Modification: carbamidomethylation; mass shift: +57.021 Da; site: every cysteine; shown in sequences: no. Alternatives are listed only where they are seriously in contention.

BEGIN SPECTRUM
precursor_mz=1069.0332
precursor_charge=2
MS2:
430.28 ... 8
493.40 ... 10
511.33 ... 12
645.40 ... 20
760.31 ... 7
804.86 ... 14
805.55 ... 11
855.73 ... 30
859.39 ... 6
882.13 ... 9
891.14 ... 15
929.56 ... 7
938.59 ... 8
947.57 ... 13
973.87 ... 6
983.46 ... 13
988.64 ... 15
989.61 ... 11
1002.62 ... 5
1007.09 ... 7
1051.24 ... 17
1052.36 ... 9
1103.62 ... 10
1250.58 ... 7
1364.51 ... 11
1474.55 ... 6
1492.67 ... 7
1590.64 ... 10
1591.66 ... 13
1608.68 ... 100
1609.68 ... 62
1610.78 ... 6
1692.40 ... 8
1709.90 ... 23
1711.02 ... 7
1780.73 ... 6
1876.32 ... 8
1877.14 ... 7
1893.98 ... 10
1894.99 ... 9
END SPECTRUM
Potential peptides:
  TAALATPFNFDEVDSKWPK 99%
Precursor error: -0.4 ppm
Explained intensity: 72%
Bond coverage: 11 of 18
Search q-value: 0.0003
Protein: Acetyl-CoA carboxylase 2 (ACC2, B9FK36)
Location: 507-525
Species: Oryza sativa
Stretches of unproven order: T1-A2, A3-L4, P7-F8, N9-F10, S15-K16, W17-K19
Peak assignments:
430.28	y3
511.33	b6-H2O
645.40	y5
760.31	y6
804.86	y13^2
855.73	y14^2
859.39	y7
882.13	y15-H2O^2
891.14	y15^2
947.57	y16^2 or b17^2
983.46	y17^2
988.64	y8
989.61	y8 M+1
1103.62	y9
1364.51	y11
1492.67	b14
1608.68	y13
1609.68	y13 M+1
1709.90	y14
1711.02	y14 M+1
1893.98	y16 or b17

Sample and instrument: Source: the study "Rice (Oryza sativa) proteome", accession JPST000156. The origin of the sample is Oryza sativa. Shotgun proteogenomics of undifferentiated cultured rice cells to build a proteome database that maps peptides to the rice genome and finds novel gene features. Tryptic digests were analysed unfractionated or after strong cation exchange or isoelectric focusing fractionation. Recorded for this sample: material: undifferentiated cultured cells; extract: tryptic digest. Enzyme: trypsin. The experiment used LTQ Orbitrap as its mass spectrometer. Fragments were measured at unit resolution, so match them within 0.5 m/z.